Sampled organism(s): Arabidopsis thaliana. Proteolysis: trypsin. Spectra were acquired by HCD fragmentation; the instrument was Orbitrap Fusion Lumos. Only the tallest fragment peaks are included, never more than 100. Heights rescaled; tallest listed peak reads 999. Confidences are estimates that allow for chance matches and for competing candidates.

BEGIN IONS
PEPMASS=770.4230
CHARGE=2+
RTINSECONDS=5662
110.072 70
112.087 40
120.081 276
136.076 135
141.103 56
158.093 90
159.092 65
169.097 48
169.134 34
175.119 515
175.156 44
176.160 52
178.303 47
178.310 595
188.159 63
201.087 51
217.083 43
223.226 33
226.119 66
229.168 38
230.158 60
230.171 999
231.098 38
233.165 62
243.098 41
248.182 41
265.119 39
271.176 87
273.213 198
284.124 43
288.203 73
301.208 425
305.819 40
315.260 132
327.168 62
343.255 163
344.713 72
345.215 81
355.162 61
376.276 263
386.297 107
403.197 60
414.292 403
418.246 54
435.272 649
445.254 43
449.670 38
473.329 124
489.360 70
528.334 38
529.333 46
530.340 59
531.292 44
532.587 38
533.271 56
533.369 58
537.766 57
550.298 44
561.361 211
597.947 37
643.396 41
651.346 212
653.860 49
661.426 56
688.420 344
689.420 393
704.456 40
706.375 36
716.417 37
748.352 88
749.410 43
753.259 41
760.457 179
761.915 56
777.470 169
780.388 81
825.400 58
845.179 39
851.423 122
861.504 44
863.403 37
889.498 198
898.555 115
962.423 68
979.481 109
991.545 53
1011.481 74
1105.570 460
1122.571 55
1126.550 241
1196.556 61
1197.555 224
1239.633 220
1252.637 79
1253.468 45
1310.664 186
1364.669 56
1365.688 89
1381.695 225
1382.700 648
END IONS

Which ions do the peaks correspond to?
y1 +R 175.119 | y2 +L 288.203 | y3 +F 435.272 | y4 +D 550.298 | y5 +T 651.346 | y6 +E 780.388 | y7 +A 851.423 | y8 +Q 979.481 | y9 +F 1126.550 | y10 +L 1239.633 | b1 +(tmt)-A 301.208 | b2 +L 414.292 | b3 +F 561.361 | b4 +Q 689.420 | b5 +A 760.457 | b6 +E 889.498 | b8 +TD 1105.570 | b9 +F 1252.637 | y1-NH3 158.093 | y2-NH3 271.176 | y3-NH3 418.246 | y4-NH3 533.271 | a1 273.213 | a2 386.297 | a3 533.369 | a4 661.426 | a6 861.504 | precursor-NH3^2 761.915 | internal-AE 201.087 | internal-TD 217.083 | internal-ET 231.098 | Imm-R-NH3 112.087 | Imm-F 120.081 | intact tag 230.171

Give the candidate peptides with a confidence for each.
(tmt)-ALFQAETDFLR - secure

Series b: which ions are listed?
b1, b2, b3, b4, b5, b6, b8 and b9.

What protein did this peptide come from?
Probable protein phosphatase 2C 40 (At3g16560, Q9LUS8), residues 250 to 260; number of other genes with the same peptide: 3.

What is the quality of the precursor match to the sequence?
The error is +1.2 ppm, given a calculated m/z of 770.4221.